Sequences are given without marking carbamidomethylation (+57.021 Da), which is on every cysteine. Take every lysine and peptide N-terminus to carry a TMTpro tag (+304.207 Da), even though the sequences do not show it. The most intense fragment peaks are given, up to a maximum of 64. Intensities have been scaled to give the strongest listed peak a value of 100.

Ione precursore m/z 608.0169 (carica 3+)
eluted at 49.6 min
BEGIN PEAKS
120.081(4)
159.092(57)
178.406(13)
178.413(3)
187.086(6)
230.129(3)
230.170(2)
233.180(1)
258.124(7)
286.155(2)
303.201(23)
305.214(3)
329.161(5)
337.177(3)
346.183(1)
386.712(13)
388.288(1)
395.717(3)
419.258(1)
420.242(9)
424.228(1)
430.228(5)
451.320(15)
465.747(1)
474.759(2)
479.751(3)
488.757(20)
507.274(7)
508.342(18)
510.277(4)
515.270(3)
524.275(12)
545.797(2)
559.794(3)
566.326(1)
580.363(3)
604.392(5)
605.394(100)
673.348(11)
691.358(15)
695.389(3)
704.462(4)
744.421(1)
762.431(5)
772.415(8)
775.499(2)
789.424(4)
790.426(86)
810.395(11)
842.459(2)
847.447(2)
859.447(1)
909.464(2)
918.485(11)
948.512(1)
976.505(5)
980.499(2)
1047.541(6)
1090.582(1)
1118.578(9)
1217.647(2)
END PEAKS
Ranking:
  DSPSVWAAVPGK: 0.99
Modifications: only the fixed ones | Formula: C71[13C]14H134N16[15N]4O23 | Calculated mass: 1821.0282 Da | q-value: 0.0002 | Taxon: Homo sapiens | Precursor neutral mass: 1821.029 Da | Residues whose order the peaks leave open: P3-S4
Matched peaks: 159.092 immonium W, 230.129 internal WA-CO, 258.124 internal WA, 286.155 internal VW, 303.201 y3(2+), 305.214 intact tag, 329.161 internal WAA, 420.242 b1, 451.320 y1, 507.274 b2, 508.342 y2, 605.394 y3, 673.348 b4-H2O, 691.358 b4, 704.462 y4, 762.431 a5, 772.415 b5-H2O, 775.499 y5, 790.426 b5, 948.512 a6, 976.505 b6, 1047.541 b7, 1090.582 a8, 1118.578 b8, 1217.647 b9

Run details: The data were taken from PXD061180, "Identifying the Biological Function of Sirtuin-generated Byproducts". Material from Homo sapiens was analysed. Sample conditions: strain: HCT116; material: cell lysate; extract: soluble fraction after 48-58 °C heat gradient; multiplexed treatments: water control, O-acetyl-ADP-ribose, ADP-ribose, nicotinamide, NAD, AMP (1 mM each). Cleavage enzyme: trypsin. Spectra were recorded on Orbitrap Fusion Lumos using HCD fragmentation.